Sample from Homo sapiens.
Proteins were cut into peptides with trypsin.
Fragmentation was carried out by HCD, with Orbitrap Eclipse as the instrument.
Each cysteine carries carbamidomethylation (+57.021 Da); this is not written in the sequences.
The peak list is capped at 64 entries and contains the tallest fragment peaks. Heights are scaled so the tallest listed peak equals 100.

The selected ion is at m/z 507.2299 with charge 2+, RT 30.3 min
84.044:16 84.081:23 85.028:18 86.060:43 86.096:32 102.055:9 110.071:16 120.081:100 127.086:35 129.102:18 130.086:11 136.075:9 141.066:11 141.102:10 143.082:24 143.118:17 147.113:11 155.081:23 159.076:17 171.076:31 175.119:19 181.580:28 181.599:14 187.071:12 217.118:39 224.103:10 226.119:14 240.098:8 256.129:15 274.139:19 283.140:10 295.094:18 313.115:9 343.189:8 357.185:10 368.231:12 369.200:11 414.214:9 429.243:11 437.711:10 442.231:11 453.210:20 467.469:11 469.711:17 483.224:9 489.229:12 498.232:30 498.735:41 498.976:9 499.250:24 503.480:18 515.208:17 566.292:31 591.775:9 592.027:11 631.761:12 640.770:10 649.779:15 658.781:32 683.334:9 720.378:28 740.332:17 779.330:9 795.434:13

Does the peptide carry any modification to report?
None to report.

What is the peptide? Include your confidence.
GESGPSGPAGPT - 0.99

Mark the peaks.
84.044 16 immonium E-18
84.081 23 unassigned
85.028 18 unassigned
86.060 43 unassigned
86.096 32 unassigned
102.055 9 y1-18
110.071 16 unassigned
120.081 100 unassigned
127.086 35 unassigned
129.102 18 unassigned
130.086 11 unassigned
136.075 9 unassigned
141.066 11 unassigned
141.102 10 unassigned
143.082 24 unassigned
143.118 17 unassigned
147.113 11 unassigned
155.081 23 unassigned
159.076 17 a2
171.076 31 unassigned
175.119 19 unassigned
181.580 28 unassigned
181.599 14 unassigned
187.071 12 b2
217.118 39 y2
224.103 10 unassigned
226.119 14 int GPA
240.098 8 unassigned
256.129 15 y3-18
274.139 19 y3
283.140 10 int GPAG
295.094 18 unassigned
313.115 9 b4-18
343.189 8 unassigned
357.185 10 unassigned
368.231 12 unassigned
369.200 11 unassigned
414.214 9 unassigned
429.243 11 unassigned
437.711 10 unassigned
442.231 11 y5
453.210 20 unassigned
467.469 11 unassigned
469.711 17 unassigned
483.224 9 unassigned
489.229 12 unassigned
498.232 30 unassigned
498.735 41 unassigned
498.976 9 unassigned
499.250 24 y6
503.480 18 unassigned
515.208 17 b6
566.292 31 unassigned
591.775 9 unassigned
592.027 11 unassigned
631.761 12 unassigned
640.770 10 unassigned
649.779 15 unassigned
658.781 32 unassigned
683.334 9 y8
720.378 28 unassigned
740.332 17 unassigned
779.330 9 b10-18
795.434 13 unassigned

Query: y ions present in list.
y2, y3, y5, y6 and y8.

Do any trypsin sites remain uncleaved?
There are none.